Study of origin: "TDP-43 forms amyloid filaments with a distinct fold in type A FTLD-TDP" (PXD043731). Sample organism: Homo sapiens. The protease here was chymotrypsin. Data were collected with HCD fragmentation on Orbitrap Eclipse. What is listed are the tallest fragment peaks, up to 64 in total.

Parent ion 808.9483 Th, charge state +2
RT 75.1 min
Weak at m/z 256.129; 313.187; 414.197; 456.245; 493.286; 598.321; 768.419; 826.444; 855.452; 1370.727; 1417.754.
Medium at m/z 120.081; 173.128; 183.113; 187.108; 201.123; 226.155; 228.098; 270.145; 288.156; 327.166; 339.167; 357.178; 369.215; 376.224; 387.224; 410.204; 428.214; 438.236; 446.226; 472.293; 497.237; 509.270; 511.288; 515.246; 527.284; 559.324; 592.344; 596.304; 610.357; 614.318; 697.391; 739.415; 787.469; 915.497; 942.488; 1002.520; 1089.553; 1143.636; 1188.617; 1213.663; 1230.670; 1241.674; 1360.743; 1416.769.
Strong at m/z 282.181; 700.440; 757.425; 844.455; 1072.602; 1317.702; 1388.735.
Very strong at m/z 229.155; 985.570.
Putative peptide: VTVSSASPTSPKVFPL [99%]
Calculated monoisotopic mass: 1615.8821 Da; Share of listed intensity explained: 68%; Bonds covered: 10 of 15; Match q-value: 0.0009; Organism: Homo sapiens; Neutral mass: 1615.882 Da; Cleavage: one end was not made by the enzyme; Stretches of unproven order: V1-T2, P8-T9, P11-V13, P15-L16
Annotated peaks: {"229.155": "y2", "376.224": "y3", "700.440": "y6", "787.469": "y7", "985.570": "y9", "493.286": "y9^2", "1072.602": "y10", "1143.636": "y11", "1230.670": "y12", "1317.702": "y13", "1416.769": "y14", "201.123": "b2", "387.224": "b4", "1241.674": "b13", "1388.735": "b14", "183.113": "b2-18", "282.181": "b3-18", "369.215": "b4-18", "456.245": "b5-18", "527.284": "b6-18", "614.318": "b7-18", "1370.727": "b14-18", "173.128": "a2", "1360.743": "a14", "187.108": "int. VS", "226.155": "int. PK", "256.129": "int. ASP", "270.145": "int. TVS-18", "288.156": "int. TVS", "313.187": "int. SPK", "357.178": "int. ASPT", "472.293": "int. PKVF", "511.288": "int. PTSPK", "610.357": "int. PTSPKV", "120.081": "imm(F)"}